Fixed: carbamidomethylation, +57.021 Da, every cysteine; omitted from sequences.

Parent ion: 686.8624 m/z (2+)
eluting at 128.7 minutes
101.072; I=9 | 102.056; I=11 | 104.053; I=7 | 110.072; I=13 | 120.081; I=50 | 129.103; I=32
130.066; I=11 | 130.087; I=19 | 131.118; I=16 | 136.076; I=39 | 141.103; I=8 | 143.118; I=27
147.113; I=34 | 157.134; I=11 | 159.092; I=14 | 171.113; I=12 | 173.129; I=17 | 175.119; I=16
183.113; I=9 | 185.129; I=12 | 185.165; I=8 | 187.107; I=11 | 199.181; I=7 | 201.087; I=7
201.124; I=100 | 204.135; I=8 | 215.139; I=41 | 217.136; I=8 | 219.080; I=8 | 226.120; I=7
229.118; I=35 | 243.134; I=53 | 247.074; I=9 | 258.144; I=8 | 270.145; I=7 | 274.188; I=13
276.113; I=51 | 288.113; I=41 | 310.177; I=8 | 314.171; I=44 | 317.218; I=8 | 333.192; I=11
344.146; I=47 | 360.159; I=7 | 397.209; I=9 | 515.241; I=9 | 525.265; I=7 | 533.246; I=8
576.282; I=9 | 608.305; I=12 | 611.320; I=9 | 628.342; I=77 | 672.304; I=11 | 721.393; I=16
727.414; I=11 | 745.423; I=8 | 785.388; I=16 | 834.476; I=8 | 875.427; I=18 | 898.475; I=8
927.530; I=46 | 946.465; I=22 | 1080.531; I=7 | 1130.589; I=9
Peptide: LEALAGLENEWK [0.99]
PTMs: none; Calculated mass: 1371.7034 Da; Precursor mass error: +5.0 ppm; Cleavages seen: 7 of 11; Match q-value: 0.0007; Neutral mass: 1371.710 Da
Annotated peaks:
immonium E: 102.056
y1-H2O: 129.103
y1-NH3: 130.087
y1: 147.113
immonium W: 159.092
a2: 215.139
b2: 243.134
b3: 314.171
y2: 333.192
y4: 576.282
y7: 875.427
y8: 946.465
y10: 1130.589
Likely also present: DLDMLLM[+15.9949]QSYK, charge 2, m/z 686.83; its peaks: b2 229.118, y2 310.177, b3 344.146, y3 397.209, y4 525.265, y5 672.304, y6 785.388, y7 898.475

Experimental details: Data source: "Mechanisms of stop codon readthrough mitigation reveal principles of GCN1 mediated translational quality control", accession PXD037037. The study's record names Caenorhabditis elegans and Homo sapiens. For digestion, trypsin was used. MS/MS on Q Exactive HF, fragmentation by HCD.